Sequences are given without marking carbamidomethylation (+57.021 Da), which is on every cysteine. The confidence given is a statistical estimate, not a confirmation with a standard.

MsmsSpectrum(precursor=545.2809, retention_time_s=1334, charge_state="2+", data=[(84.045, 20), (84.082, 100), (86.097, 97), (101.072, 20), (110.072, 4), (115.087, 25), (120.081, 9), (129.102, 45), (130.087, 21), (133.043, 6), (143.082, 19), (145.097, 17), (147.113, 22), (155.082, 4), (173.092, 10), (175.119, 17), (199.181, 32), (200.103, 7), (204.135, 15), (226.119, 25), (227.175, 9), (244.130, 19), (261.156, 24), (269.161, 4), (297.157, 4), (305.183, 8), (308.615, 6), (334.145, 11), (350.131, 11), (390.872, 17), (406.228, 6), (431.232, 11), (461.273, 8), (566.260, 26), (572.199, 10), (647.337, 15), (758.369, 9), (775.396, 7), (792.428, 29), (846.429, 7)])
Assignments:
y1: 147.113
y2: 204.135
y7: 775.396
y8: 846.429
b2: 244.130
y1-18: 129.102
y1-17: 130.087
y7-17: 758.369
b2-18: 226.119
b3-18: 297.157
immonium E-18: 84.045
immonium K-17: 84.082
immonium Q: 101.072
Best candidate: KDAKEGQEGK - 0.90
Formula: C44H76N14O18 | Theoretical neutral mass: 1088.5462 Da | Mass error: +1.0 ppm | Backbone bonds with an ion: 4 of 9 | Neutral mass: 1088.547 Da | Order not fixed by the main ion series: K1-D2, K4-E8

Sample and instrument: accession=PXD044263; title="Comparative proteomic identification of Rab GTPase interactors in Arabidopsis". Sample organism: Arabidopsis thaliana. The proteins underwent trypsin digestion. Acquisition was done on Q Exactive.